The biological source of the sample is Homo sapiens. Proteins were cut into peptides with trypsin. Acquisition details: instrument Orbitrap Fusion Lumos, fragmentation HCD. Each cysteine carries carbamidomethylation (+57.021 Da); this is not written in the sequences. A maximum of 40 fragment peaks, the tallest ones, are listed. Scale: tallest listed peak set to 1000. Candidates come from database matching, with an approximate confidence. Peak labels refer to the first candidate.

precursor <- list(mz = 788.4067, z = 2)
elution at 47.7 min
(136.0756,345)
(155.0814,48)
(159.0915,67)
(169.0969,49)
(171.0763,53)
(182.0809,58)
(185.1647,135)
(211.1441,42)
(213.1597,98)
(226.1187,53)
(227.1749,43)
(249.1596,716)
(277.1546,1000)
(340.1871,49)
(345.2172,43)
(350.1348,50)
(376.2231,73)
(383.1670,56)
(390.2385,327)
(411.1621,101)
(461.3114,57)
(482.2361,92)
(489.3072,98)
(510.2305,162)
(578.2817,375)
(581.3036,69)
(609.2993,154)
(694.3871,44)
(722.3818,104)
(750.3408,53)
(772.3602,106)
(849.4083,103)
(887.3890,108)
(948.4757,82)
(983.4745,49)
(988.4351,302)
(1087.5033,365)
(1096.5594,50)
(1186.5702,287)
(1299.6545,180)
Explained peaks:
* 182.0809 = y1 +Y
* 578.2817 = y5
* 772.3602 = y7 +GH
* 887.3890 = y8 +D
* 988.4351 = y9 +T
* 1087.5033 = y10 +V
* 1186.5702 = y11 +V
* 1299.6545 = y12 +I
* 277.1546 = b2 +YL
* 390.2385 = b3 +I
* 489.3072 = b4 +V
* 350.1348 = y3-H2O
* 249.1596 = a2
* 461.3114 = a4
* 185.1647 = internal-IV-CO
* 211.1441 = internal-PL
* 213.1597 = internal-IV
* 227.1749 = internal-LI
* 340.1871 = internal-PLE
* 411.1621 = internal-TDGH
* 136.0756 = imm Y
Call: YLIVVTDGHPLEGY (99%)
Modifications: none; Molecular formula: C74H110N16O22; Calculated mass: 1574.7981 Da; Precursor error: +0.5 ppm; Share of listed intensity explained: 78%; Bond coverage: 8 of 13; Species: Homo sapiens; Measured neutral mass: 1574.799 Da